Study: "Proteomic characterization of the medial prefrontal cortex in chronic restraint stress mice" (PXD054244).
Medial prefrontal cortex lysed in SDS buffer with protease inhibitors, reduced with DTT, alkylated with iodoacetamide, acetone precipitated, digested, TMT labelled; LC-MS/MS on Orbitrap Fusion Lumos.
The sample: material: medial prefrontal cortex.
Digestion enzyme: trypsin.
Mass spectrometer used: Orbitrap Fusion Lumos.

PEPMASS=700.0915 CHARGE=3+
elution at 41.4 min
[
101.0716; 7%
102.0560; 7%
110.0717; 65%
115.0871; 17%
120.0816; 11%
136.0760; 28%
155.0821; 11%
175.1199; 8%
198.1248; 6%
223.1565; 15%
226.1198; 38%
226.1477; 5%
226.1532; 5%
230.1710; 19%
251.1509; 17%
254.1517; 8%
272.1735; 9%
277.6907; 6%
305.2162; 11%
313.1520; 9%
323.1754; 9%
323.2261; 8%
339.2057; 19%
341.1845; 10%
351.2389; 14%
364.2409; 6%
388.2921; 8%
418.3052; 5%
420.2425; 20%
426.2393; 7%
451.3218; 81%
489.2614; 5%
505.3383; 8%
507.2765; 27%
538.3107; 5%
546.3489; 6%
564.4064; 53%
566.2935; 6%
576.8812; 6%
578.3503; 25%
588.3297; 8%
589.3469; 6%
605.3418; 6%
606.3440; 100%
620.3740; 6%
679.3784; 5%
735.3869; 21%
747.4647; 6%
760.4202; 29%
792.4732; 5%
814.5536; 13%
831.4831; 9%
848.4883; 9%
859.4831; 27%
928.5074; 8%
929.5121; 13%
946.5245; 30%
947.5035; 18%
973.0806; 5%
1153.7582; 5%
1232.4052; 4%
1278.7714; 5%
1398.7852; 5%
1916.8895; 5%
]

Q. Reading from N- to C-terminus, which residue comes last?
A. Lysine [K].

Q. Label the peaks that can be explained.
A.
451.3218  y1
564.4064  y2
351.2389  y3^2
814.5536  y4
576.8812  y7^2
420.2425  b1
507.2765  b2
606.3440  b3
760.4202  b5
859.4831  b6
946.5245  b7
489.2614  b2-18
588.3297  b3-18
928.5074  b7-18
578.3503  a3
155.0821  int(PG)
198.1248  int(PQ-28)
223.1565  int(LH-28)
226.1198  int(PQ)
251.1509  int(LH)
254.1517  int(VPG)
313.1520  int(SPQ)
339.2057  int(PQL)
341.1845  int(SVPG)
426.2393  int(SPQL)
566.2935  int(PGVSPQ)
589.3469  int(PQLLH)
101.0716  immonium Q
110.0717  immonium H
305.2162  cleaved tag

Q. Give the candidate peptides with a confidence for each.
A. (+304.21)-DSVPGVSPQLLHIK(+304.21) - 99%

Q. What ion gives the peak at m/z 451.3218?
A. The peak at m/z 451.3218 belongs to y1, i.e. the last residue (K), charge 1+.

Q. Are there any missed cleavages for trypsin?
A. No.